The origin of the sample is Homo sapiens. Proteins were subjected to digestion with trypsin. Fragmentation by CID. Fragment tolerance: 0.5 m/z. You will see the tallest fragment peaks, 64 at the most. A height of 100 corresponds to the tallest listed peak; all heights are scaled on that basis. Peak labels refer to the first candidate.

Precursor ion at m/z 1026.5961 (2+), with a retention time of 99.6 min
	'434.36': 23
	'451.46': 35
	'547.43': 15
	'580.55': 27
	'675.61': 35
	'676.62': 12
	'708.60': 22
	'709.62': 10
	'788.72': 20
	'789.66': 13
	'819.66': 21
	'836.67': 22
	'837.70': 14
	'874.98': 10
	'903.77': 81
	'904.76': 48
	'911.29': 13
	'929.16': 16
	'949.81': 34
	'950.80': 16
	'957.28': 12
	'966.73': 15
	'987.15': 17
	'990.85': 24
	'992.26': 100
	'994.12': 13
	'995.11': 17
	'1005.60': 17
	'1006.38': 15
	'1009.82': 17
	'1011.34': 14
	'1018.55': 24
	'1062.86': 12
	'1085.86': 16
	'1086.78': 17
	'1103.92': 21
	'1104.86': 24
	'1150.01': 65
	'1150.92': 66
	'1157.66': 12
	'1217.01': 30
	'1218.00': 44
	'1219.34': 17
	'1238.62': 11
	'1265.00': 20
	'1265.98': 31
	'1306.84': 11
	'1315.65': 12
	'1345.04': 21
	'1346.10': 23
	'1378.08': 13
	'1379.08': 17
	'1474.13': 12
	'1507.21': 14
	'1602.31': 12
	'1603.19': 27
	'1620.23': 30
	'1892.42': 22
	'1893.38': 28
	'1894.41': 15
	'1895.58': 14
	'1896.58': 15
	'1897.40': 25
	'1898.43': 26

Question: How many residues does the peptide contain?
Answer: Number of residues: 12.

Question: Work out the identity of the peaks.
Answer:
y1	451.46
y2	580.55
y3	708.60
y4	836.67
y5	949.81
y6	1062.86
y7	1150.01
y8	1265.00
y9	1378.08
b1	434.36
b2	547.43
b3	675.61
b4	788.72
b5	903.77
b6	990.85
b7	1103.92
b8	1217.01
b9	1345.04
y4-NH3	819.66
b7-H2O	1085.86
b7-NH3	1086.78
b3 isotope	676.62
y3 isotope	709.62
b4 isotope	789.66
y4 isotope	837.70
b5 isotope	904.76
y5 isotope	950.80

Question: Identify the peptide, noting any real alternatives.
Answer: (+304.21)-ELQIDSLLQQEK(+304.21)
Chance of being right: 99%

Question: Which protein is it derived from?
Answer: Hyaluronan mediated motility receptor (HMMR, O75330), residues 339 to 350.

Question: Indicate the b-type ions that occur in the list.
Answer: b1, b2, b3, b4, b5, b6, b7, b8 and b9.